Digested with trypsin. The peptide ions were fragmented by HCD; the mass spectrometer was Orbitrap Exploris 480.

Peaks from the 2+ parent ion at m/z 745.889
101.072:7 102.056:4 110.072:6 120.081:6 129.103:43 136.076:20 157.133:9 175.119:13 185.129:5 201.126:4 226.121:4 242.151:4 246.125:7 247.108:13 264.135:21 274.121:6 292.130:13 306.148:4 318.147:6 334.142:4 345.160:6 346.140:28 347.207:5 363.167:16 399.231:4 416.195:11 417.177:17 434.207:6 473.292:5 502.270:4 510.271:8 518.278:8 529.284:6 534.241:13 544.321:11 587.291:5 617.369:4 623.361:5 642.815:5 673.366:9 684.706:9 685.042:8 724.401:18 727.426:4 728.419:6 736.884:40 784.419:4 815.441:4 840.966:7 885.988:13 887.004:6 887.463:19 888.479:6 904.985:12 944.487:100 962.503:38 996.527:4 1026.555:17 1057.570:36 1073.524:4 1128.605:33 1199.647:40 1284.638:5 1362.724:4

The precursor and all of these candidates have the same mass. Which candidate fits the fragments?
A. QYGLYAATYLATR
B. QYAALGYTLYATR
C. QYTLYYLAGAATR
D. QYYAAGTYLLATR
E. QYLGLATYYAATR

The answer is B.

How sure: 99%
Peak labels:
* 101.072 = a1
* 136.076 = imm(Y)
* 157.133 = int(AL-CO)
* 175.119 = y1
* 185.129 = int(AL)
* 242.151 = int(ALG)
* 264.135 = a2
* 274.121 = b2-H2O
* 292.130 = b2
* 306.148 = int(YAA)
* 345.160 = b3-H2O
* 346.140 = b3-NH3
* 347.207 = y3
* 363.167 = b3
* 416.195 = b4-H2O
* 417.177 = b4-NH3
* 434.207 = b4
* 510.271 = y4
* 529.284 = y9^2
* 587.291 = b6-NH3
* 623.361 = y5
* 724.401 = y6
* 736.884 = precursor-H2O^2
* 887.463 = y7
* 944.487 = y8
* 1057.570 = y9
* 1128.605 = y10
* 1199.647 = y11
* 1362.724 = y12